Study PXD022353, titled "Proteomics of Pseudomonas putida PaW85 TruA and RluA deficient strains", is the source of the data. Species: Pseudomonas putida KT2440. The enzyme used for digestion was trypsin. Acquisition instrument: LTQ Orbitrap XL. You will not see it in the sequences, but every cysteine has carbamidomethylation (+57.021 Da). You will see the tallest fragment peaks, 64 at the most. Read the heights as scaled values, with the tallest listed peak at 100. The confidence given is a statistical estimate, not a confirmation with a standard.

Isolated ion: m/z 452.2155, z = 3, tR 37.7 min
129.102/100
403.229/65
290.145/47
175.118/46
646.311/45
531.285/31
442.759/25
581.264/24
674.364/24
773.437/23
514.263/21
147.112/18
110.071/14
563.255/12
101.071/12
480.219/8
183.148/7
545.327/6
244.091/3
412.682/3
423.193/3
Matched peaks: 175.118: y1 +R | 290.145: y2 +D | 403.229: y3 +L | 531.285: y4 +Q | 646.311: y5 +D | 423.193: b4 | 480.219: b5 +G | 581.264: b6 +T | 412.682: b8++ +QD | 514.263: y4-NH3 | 563.255: b6-H2O | 129.102: a2 | 244.091: internal QD | 101.071: imm Q | 110.071: imm H
Best match: GVHEGTQDQLDR, probability 99%
PTMs: none; Mass error: -1.9 ppm; Cleavages seen: 8 of 11; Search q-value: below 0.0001; Protein match: Enoyl-[acyl-carrier-protein] reductase [NADH] (fabV, Q88E33); Neutral mass: 1353.625 Da; Residues the ladder does not order: G1-E4